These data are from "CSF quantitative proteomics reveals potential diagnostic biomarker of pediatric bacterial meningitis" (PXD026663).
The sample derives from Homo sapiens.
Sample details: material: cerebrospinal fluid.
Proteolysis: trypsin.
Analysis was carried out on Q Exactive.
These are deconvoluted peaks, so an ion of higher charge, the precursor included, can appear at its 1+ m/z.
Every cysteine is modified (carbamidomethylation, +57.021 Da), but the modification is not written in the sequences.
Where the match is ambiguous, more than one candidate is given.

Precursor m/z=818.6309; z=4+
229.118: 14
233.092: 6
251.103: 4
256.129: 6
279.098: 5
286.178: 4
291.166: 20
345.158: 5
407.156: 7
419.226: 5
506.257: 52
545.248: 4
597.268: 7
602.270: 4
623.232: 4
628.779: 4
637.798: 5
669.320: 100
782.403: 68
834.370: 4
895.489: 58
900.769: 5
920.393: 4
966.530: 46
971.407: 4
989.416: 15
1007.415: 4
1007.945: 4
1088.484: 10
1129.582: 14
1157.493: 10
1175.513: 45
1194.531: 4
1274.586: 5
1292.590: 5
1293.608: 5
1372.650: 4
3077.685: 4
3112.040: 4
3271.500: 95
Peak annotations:
291.166,y3 +GSK
419.226,y4 +Q
506.257,y5 +S
669.320,y6 +Y
782.403,y7 +L
895.489,y8 +L
966.530,y9 +A
1129.582,y10 +Y
1372.650,y12 +DQ
920.393,b8
1007.415,b9 +S
597.268,b11²⁺ +VS
1292.590,b12 +V
1007.945,b18²⁺
989.416,b9-H2O
1088.484,b10-H2O
1175.513,b11-H2O
1274.586,b12-H2O
637.798,b12-H2O²⁺
1293.608,b23-NH3²⁺
3271.500,parent
229.118,int(VE)
233.092,int(YS-H2O)
251.103,int(YS)
279.098,int(DY)
286.178,int(VSV)
407.156,int(YDQ)
Plausible peptides: {"SPHW[Trp->Kynurenin]GSTYSVSVVETDYDQYALLYSQGSK": "80%"}
Precursor neutral mass: 3270.494 Da